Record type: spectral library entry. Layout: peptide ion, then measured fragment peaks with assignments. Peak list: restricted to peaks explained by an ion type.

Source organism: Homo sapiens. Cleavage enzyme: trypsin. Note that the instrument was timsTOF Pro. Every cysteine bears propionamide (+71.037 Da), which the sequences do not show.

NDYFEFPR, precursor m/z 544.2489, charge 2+
393.140 210 b3
419.240 282 y3
548.287 784 y4
695.352 999 y5
841.399 51 y6-17
858.418 525 y6
973.439 220 y7
Match probability: 0.99